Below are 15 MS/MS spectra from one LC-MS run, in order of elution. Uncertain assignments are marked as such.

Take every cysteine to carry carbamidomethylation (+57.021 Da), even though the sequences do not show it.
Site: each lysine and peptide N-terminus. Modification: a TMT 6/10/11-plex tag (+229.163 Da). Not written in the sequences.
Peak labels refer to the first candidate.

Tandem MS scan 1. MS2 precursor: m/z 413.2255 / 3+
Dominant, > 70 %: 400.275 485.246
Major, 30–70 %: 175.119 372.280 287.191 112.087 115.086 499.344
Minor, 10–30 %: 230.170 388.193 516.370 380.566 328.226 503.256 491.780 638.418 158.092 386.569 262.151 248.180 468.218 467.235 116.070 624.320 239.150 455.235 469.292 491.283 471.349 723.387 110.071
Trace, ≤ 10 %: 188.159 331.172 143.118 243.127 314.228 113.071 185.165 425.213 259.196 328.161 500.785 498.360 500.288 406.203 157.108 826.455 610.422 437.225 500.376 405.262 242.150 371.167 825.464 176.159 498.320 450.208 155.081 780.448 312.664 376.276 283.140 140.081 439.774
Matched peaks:
175.119 y1 +R
262.151 y2 +S
287.191 b1 +G
400.275 b2 +L
499.344 b3 +V
328.226 b4^2 +R
405.262 b6^2 +PG
157.108 y1-18
158.092 y1-17
331.172 y3-98
388.193 y4-98
485.246 y5-98
243.127 y5-98^2
467.235 y8-18^2
638.418 b4-17
439.774 b7-98^2
259.196 a1
372.280 a2
471.349 a3
380.566 p-98^3
155.081 PG internal
112.087 Imm-R-17
230.170 cleaved tag
Likeliest peptide: GLVRPGS[+79.9663]SR
Certainty: 95%
PTMs: phosphorylation on S7 | Molecular formula: C46[13C]4H90N16[15N]O17P | Taxon: Homo sapiens

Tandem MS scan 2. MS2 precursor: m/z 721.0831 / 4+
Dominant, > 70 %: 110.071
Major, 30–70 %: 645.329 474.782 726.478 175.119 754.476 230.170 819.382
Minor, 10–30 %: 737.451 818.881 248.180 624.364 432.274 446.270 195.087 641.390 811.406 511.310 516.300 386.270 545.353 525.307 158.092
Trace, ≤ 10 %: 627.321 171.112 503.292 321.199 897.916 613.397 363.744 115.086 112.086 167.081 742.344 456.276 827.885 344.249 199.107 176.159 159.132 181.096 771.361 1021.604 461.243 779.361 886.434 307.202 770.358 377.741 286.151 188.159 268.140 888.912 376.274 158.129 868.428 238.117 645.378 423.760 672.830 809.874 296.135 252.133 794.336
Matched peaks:
175.119 y1 +R
461.243 y4 +ASQ
645.329 y6 +PS
386.270 b1 +R
641.390 b4 +SPA
321.199 b4^2
754.476 b5 +L
377.741 b5^2
446.270 b6^2 +H
474.782 b7^2 +G
158.092 y1-17
286.151 y2-17
627.321 y6-18
811.406 y8-98
868.428 y9-98
779.361 y16-98^2
456.276 b2-17
624.364 b4-17
737.451 b5-17
516.300 b8-98^2
827.885 b14-18^2
613.397 a4
726.478 a5
171.112 PT-28 internal
181.096 PT-18 internal
195.087 HG internal
199.107 PT internal
110.071 Imm-H
112.086 Imm-R-17
230.170 cleaved tag
Likeliest peptide: RSPALHGT[+79.9663]PTAGCGSRGPS[+79.9663]PSASQR
Certainty: 85%
Not ruled out: RSPALHGT[+79.9663]PTAGCGS[+79.9663]RGPSPSASQR (confidence 10%)
The doubt is over which residue is modified.
PTMs: phosphorylation on T8 and phosphorylation on S19 | Molecular formula: C108[13C]4H188N39[15N]O43P2S | Taxon: Homo sapiens

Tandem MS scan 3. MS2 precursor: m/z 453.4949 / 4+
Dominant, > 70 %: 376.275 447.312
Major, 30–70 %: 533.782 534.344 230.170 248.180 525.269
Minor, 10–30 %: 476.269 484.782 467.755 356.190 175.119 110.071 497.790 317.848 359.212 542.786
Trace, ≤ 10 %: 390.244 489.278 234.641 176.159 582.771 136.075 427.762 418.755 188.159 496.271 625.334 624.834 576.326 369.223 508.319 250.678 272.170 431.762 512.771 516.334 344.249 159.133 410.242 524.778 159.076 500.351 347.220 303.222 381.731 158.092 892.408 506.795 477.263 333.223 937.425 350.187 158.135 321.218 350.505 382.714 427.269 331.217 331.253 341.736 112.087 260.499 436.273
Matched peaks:
376.275 y1 +K
447.312 y2 +A
534.344 y3 +S
381.731 y5^2 +DL
467.755 y7^2 +GD
350.505 b7^3
582.771 b8^2 +D
516.334 y3-18
347.220 b4-17^2
390.244 b5-98^2
418.755 b6-98^2
476.269 b7-98^2
533.782 b8-98^2
159.076 SA internal
112.087 Imm-R-17
230.170 cleaved tag
Likeliest peptide: RRPAS[+79.9663]GDDLSAK
Certainty: 99%
PTMs: phosphorylation on S5 | Molecular formula: C67[13C]8H130N21[15N]2O26P | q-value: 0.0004 | Taxon: Homo sapiens

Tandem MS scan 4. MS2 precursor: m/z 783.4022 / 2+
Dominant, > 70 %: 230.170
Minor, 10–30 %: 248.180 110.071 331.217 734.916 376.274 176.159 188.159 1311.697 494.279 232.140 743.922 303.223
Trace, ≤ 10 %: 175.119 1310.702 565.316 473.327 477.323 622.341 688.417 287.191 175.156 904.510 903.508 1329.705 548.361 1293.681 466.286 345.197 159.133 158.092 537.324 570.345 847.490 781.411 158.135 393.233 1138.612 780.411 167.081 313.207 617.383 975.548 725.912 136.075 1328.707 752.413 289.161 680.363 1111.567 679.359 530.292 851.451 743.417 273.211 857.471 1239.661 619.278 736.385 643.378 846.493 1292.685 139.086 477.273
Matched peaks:
376.274 y1 +K
477.323 y2 +T
548.361 y3 +A
331.217 b1 +T
494.279 b2 +Y
565.316 b3 +A
622.341 b4 +G
679.359 b5 +G
780.411 b6 +T
851.451 b7 +A
617.383 y4-98
688.417 y5-98
846.493 y7-98
903.508 y8-98
303.223 a1
466.286 a2
537.324 a3
752.413 a6
136.075 Imm-Y
230.170 cleaved tag
904.510 y8-98+i
Likeliest peptide: TYAGGTAS[+79.9663]ATK
Certainty: 99%
PTMs: phosphorylation on S8 | Molecular formula: C59[13C]8H111N14[15N]2O24P | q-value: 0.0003 | Taxon: Homo sapiens

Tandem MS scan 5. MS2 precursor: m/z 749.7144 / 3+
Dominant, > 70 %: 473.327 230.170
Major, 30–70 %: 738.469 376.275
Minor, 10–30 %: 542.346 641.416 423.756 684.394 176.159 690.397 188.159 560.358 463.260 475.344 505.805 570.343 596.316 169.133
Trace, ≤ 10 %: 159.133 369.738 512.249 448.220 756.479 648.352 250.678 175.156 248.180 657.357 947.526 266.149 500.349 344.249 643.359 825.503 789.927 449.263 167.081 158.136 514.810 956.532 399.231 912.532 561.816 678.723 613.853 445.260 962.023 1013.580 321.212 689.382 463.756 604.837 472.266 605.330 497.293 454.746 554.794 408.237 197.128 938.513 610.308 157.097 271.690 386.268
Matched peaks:
376.275 y1 +K
473.327 y2 +P
386.268 b1 +R
271.690 b2^2 +R
448.220 b5^2 +S[+79.9663]GE
512.249 b6^2 +Q
542.346 y3-98
641.416 y4-98
321.212 y4-98^2
738.469 y5-98
369.738 y5-98^2
825.503 y6-98
912.532 y7-98
1013.580 y8-98
399.231 b5-98^2
463.260 b6-98^2
610.308 b8-18^2
657.357 b10-98^2
169.133 PV-28 internal
197.128 PV internal
230.170 cleaved tag
Likeliest peptide: RRS[+79.9663]GEQITSSPVS[+79.9663]PK
Certainty: 85%
Not ruled out: RRS[+79.9663]GEQITSS[+79.9663]PVSPK (confidence 10%)
The doubt is over which residue is modified.
PTMs: phosphorylation on S3 and phosphorylation on S13 | Molecular formula: C83[13C]8H159N25[15N]2O34P2 | Taxon: Homo sapiens

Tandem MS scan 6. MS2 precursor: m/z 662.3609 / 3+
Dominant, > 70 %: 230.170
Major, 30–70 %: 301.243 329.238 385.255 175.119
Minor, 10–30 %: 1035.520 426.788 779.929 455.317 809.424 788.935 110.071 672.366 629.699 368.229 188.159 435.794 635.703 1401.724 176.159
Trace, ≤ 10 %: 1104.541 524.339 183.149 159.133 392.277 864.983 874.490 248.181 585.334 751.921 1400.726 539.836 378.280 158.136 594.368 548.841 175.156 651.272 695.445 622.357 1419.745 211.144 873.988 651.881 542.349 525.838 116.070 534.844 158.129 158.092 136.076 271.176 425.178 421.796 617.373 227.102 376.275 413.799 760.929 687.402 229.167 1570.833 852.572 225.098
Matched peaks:
175.119 y1 +R
385.255 y3 +PI
585.334 y5 +AE
672.366 y6 +S
809.424 y7 +H
1035.520 y9 +PE
329.238 b1 +V
392.277 b3^2 +PK
1400.726 b8
158.092 y1-17
271.176 y2-17
368.229 y3-17
1104.541 y10-98
779.929 y12-98^2
852.572 b4-98
426.788 b4-98^2
539.836 b6-98^2
651.881 b8-98^2
687.402 b9-98^2
751.921 b10-98^2
301.243 a1
629.699 p-98^3
183.149 PI-28 internal
211.144 PI internal
225.098 HS internal
227.102 PE internal
425.178 EHSA internal
455.317 PK internal
651.272 PEHSAE internal
110.071 Imm-H
230.170 cleaved tag
Likeliest peptide: VPKS[+79.9663]PEHSAEPIR
Certainty: 99%
PTMs: phosphorylation on S4 | Molecular formula: C79[13C]8H144N21[15N]2O27P | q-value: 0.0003 | Taxon: Homo sapiens

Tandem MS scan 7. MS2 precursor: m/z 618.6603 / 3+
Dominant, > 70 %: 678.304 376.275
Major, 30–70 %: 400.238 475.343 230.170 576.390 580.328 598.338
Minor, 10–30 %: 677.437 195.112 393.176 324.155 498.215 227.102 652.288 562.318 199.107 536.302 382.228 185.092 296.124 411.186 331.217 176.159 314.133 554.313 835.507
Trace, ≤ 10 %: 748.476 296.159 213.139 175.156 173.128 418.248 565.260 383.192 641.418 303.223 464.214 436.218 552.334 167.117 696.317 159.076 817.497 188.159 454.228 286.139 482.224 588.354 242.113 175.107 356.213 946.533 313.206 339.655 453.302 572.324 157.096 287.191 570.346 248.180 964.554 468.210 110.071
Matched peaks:
376.275 y1 +K
475.343 y2 +V
576.390 y3 +T
677.437 y4 +T
748.476 y5 +A
835.507 y6 +S
964.554 y7 +E
331.217 b1 +T
498.215 b2 +S[+79.9663]
696.317 b4 +PT
817.497 y6-18
946.533 y7-18
400.238 b2-98
598.338 b4-98
678.304 b4-18
303.223 a1
159.076 SA internal
167.117 PP-28 internal
195.112 PP internal
199.107 PT internal
227.102 PE internal
296.124 PES-18 internal
296.159 PTP internal
314.133 PES internal
324.155 PPE internal
411.186 PPES internal
482.224 PPESA internal
230.170 cleaved tag
Likeliest peptide: TS[+79.9663]PTPPESATTVK
Certainty: 95%
PTMs: phosphorylation on S2 | Molecular formula: C72[13C]8H135N16[15N]2O29P | Taxon: Homo sapiens

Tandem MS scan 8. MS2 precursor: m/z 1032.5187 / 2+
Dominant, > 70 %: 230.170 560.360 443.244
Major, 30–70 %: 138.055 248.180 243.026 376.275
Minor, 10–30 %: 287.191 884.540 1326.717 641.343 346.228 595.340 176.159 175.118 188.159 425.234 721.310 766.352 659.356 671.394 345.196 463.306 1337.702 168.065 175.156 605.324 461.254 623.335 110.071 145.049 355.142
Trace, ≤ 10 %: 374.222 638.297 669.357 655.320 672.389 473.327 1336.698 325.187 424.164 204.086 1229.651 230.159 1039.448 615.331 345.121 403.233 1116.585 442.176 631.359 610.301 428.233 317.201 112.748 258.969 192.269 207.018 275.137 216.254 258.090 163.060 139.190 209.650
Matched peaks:
376.275 y1 +K
463.306 y2 +S
560.360 y3 +P
884.540 y6 +PVQ
287.191 b1 +G
374.222 b2 +S
461.254 b3 +S
659.356 b5 +PT
671.394 y4-17
443.244 b3-18
641.343 b5-18
346.228 a2
631.359 a5
325.187 PVQ internal
355.142 PPC internal
230.170 cleaved tag
Likeliest peptide: GSSPTPPCS[+79.9663]PVQPSK
Certainty: 85%
Not ruled out: GSSPT[+79.9663]PPCSPVQPSK (confidence 5%); GSS[+79.9663]PTPPCSPVQPSK (confidence 5%)
The doubt is over which residue is modified.
PTMs: phosphorylation on S9 | Molecular formula: C80[13C]8H145N20[15N]2O30PS | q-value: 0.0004 | Taxon: Homo sapiens

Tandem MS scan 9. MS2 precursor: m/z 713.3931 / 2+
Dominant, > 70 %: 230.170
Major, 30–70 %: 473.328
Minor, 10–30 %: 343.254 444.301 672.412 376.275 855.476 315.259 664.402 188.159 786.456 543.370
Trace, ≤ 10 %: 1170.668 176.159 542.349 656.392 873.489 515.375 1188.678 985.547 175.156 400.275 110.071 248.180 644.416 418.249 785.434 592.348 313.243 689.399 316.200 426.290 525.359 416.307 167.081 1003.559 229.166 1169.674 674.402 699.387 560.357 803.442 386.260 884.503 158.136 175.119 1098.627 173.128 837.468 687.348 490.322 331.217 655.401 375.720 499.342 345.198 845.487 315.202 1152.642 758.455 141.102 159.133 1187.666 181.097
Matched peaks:
376.275 y1 +K
473.328 y2 +P
343.254 b1 +L
444.301 b2 +T
543.370 b3 +V
672.412 b4 +E
786.456 b5 +N
542.349 y3-98
656.392 y4-98
785.434 y5-98
884.503 y6-98
985.547 y7-98
426.290 b2-18
525.359 b3-18
855.476 b6-98
315.259 a1
416.307 a2
515.375 a3
644.416 a4
758.455 a5
664.402 p-98^2
230.170 cleaved tag
Likeliest peptide: LTVENS[+79.9663]PK
Certainty: 99%
PTMs: phosphorylation on S6 | Molecular formula: C54[13C]8H107N12[15N]2O21P | Taxon: Homo sapiens

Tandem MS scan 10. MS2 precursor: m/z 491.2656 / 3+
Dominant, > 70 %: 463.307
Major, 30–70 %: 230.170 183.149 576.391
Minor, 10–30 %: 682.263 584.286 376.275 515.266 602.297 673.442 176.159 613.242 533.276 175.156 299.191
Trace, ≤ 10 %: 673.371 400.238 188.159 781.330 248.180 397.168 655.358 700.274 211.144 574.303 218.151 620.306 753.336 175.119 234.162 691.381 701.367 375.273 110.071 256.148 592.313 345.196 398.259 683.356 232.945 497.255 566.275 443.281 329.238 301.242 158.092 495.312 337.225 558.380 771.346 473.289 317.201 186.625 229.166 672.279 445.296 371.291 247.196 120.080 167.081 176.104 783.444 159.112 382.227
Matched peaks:
376.275 y1 +K
463.307 y2 +S
576.391 y3 +I
673.442 y4 +P
337.225 y4^2
397.168 b1 +S[+79.9663]
613.242 b3 +TD
700.274 b4 +S
445.296 y2-18
558.380 y3-18
400.238 b2-98
515.266 b3-98
602.297 b4-98
682.263 b4-18
701.367 b5-98
781.330 b5-18
672.279 a4
183.149 PI-28 internal
211.144 PI internal
230.170 cleaved tag
Likeliest peptide: S[+79.9663]TDSVPISK
Certainty: 50%
Not ruled out: ST[+79.9663]DSVPISK (confidence 45%)
The doubt is over which residue is modified.
Taxon: Homo sapiens

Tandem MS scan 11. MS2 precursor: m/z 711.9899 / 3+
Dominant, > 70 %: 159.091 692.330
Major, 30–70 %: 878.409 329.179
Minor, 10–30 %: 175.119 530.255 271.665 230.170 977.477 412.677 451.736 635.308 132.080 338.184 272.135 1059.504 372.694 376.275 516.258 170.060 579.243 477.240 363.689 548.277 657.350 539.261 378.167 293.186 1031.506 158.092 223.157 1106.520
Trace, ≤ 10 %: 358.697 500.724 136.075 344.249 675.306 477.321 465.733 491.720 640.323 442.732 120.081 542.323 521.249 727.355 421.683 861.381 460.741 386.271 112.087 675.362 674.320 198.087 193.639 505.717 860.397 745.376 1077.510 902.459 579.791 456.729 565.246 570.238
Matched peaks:
175.119 y1 +R
477.240 y4 +STN
548.277 y5 +A
635.308 y6 +S
692.330 y7 +G
878.409 y8 +W
977.477 y9 +V
1106.520 y10 +E
386.271 b1 +R
193.639 b1^2
378.167 b4^2 +SS[+79.9663]D
421.683 b5^2 +S
579.243 b7^2 +WE
158.092 y1-17
272.135 y2-17
674.320 y7-18
675.306 y7-17
860.397 y8-18
861.381 y8-17
542.323 b3-98
271.665 b3-98^2
657.350 b4-98
329.179 b4-98^2
372.694 b5-98^2
412.677 b5-18^2
465.733 b6-98^2
505.717 b6-18^2
1059.504 b7-98
530.255 b7-98^2
570.238 b7-18^2
579.791 b8-98^2
112.087 Imm-R-17
159.091 Imm-W
230.170 cleaved tag
Likeliest peptide: RSS[+79.9663]DSWEVWGSASTNR
Certainty: 70%
Not ruled out: RS[+79.9663]SDSWEVWGSASTNR (confidence 25%)
The doubt is over which residue is modified.
Taxon: Homo sapiens

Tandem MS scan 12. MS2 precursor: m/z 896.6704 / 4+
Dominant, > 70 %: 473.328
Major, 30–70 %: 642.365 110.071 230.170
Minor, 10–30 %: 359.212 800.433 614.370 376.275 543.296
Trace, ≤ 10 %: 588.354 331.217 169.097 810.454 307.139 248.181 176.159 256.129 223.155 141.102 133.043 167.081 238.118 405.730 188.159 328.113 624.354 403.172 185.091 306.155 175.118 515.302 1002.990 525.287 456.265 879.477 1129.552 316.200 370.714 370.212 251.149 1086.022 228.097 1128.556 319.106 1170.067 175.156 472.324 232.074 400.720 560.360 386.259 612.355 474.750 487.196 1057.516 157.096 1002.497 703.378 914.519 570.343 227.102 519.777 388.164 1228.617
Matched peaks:
376.275 y1 +K
473.328 y2 +P
588.354 y3 +D
703.378 y4 +D
800.433 y5 +P
400.720 y5^2
359.212 b1 +E
456.265 b2 +P
543.296 b3 +S
642.365 b4 +V
810.454 b6 +PA
1057.516 b8 +SC
1128.556 b9 +A
570.343 y3-18
525.287 b3-18
624.354 b4-18
879.477 b7-18
331.217 a1
515.302 a3
614.370 a4
141.102 PA-28 internal
157.096 PS-28 internal
167.081 PS-18 internal
169.097 PA internal
185.091 PS internal
223.155 HL-28 internal
232.074 CA internal
238.118 PAS-18 internal
251.149 HL internal
256.129 PAS internal
306.155 PAH internal
319.106 ASC internal
328.113 PDD internal
487.196 PASCA internal
110.071 Imm-H
133.043 Imm-C(cam)
230.170 cleaved tag
1129.552 b9+i
Likeliest peptide: EPSVPASCAVSATYERS[+79.9663]PS[+79.9663]PAHLPDDPK
Certainty: 35%
Not ruled out: EPSVPASCAVS[+79.9663]ATYERS[+79.9663]PSPAHLPDDPK (confidence 10%); EPSVPASCAVS[+79.9663]ATYERSPS[+79.9663]PAHLPDDPK (confidence 10%); EPSVPASCAVSATY[+79.9663]ERS[+79.9663]PSPAHLPDDPK (confidence 5%); something unlisted (confidence 40%)
The doubt is over which residue is modified.

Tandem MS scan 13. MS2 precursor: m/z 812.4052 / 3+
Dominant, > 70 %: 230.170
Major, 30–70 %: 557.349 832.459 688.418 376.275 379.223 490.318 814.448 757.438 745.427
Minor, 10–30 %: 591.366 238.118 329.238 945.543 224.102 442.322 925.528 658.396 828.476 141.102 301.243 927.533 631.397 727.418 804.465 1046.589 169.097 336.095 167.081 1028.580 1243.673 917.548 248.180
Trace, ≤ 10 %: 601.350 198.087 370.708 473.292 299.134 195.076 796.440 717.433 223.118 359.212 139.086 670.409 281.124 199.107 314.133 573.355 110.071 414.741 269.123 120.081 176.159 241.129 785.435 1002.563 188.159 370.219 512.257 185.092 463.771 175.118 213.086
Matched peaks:
376.275 y1 +K
490.318 y2 +N
591.366 y3 +T
688.418 y4 +P
512.257 y7^2 +PAS[+79.9663]
329.238 b1 +V
442.322 b2 +L
557.349 b3 +D
658.396 b4 +T
745.427 b5 +S
832.459 b6 +S
945.543 b7 +L
1046.589 b8 +T
473.292 y2-17
573.355 y3-18
670.409 y4-18
757.438 y5-98
379.223 y5-98^2
828.476 y6-98
414.741 y6-98^2
925.528 y7-98
727.418 b5-18
814.448 b6-18
927.533 b7-18
1028.580 b8-18
1243.673 b10-98
301.243 a1
717.433 a5
804.465 a6
917.548 a7
141.102 AP-28 internal
169.097 AP internal
199.107 PT internal
336.095 S[+79.9663]AP internal
230.170 cleaved tag
Likeliest peptide: VLDTSSLTQS[+79.9663]APAS[+79.9663]PTNK
Certainty: 90%
PTMs: phosphorylation on S10 and phosphorylation on S14 | Molecular formula: C92[13C]8H171N23[15N]2O40P2 | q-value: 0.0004 | Taxon: Homo sapiens

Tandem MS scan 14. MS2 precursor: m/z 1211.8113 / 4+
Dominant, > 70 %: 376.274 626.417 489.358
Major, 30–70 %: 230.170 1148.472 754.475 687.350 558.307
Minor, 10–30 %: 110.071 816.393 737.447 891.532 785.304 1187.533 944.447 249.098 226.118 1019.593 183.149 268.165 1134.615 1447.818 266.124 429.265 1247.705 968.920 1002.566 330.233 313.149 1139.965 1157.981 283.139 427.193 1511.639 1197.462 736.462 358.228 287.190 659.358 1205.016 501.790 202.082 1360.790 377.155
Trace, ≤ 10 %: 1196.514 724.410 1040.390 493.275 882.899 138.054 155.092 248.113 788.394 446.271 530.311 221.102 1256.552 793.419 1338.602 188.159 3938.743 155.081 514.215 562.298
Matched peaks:
376.274 y1 +K
489.358 y2 +L
626.417 y3 +H
754.475 y4 +Q
891.532 y5 +H
446.271 y5^2
1019.593 y6 +Q
1134.615 y7 +D
1247.705 y8 +L
1360.790 y9 +L
1447.818 y10 +S
724.410 y10^2
287.190 b1 +G
358.228 b2 +A
429.265 b3 +A
558.307 b4 +E
687.350 b5 +E
816.393 b6 +E
944.447 b7 +Q
1187.533 b9 +QD
736.462 y4-18
737.447 y4-17
1002.566 y6-17
501.790 y6-17^2
1256.552 b10-98
1197.462 b20-98^2
330.233 a2
530.311 a4
659.358 a5
788.394 a6
155.081 GP internal
202.082 SN internal
226.118 PQ internal
266.124 QH internal
268.165 PLG internal
283.139 GPQ internal
313.149 PQS internal
427.193 PQSN internal
493.275 PLGPQ internal
110.071 Imm-H
230.170 cleaved tag
Likeliest peptide: GAAEEEQQDS[+79.9663]GS[+79.9663]EPRGDEDDIPLGPQSNVSLLDQHQHLK
Certainty: 95%
PTMs: phosphorylation on S10 and phosphorylation on S12 | Molecular formula: C190[13C]8H315N55[15N]2O80P2 | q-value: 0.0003 | Taxon: Homo sapiens

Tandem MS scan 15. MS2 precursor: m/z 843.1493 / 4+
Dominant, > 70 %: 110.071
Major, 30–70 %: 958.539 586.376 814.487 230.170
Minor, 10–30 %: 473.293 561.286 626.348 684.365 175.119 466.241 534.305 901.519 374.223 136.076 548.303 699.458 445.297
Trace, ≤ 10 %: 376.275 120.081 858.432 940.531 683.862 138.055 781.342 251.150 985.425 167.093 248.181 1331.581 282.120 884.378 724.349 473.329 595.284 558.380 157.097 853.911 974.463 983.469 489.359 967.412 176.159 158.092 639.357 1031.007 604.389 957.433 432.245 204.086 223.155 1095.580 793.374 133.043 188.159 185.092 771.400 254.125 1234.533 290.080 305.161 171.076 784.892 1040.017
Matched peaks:
175.119 y1 +R
466.241 y4 +GSF
595.284 y5 +E
781.342 y7 +GE
626.348 y9^2 +LK
683.862 y10^2 +D
784.892 y12^2 +SD
374.223 b2 +GS
473.293 b3 +V
586.376 b4 +I
699.458 b5 +L
814.487 b6 +D
901.519 b7 +S
958.539 b8 +G
548.303 b9^2 +H
158.092 y1-17
305.161 y2-17
940.531 b8-18
639.357 b11-98^2
445.297 a3
558.380 a4
223.155 HL-28 internal
251.150 HL internal
282.120 SGH internal
110.071 Imm-H
120.081 Imm-F
230.170 cleaved tag
Likeliest peptide: GSVILDSGHLS[+79.9663]TASS[+79.9663]SDDLKGEEGSFR
Certainty: 35%
Not ruled out: GSVILDSGHLS[+79.9663]TAS[+79.9663]SSDDLKGEEGSFR (confidence 30%); GSVILDSGHLS[+79.9663]T[+79.9663]ASSSDDLKGEEGSFR (confidence 15%); something unlisted (confidence 20%)
The doubt is over which residue is modified.

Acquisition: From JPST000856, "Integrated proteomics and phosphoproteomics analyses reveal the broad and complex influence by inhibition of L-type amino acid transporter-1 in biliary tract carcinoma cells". Species of origin: Homo sapiens. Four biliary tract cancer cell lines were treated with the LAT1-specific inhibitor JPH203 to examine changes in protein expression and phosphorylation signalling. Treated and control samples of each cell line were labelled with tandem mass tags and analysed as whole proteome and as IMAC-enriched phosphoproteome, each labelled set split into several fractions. The sample: strain: KKU-100; material: biliary tract cancer cells; extract: IMAC phosphopeptide enrichment. Protease: trypsin. Data were collected on Q Exactive.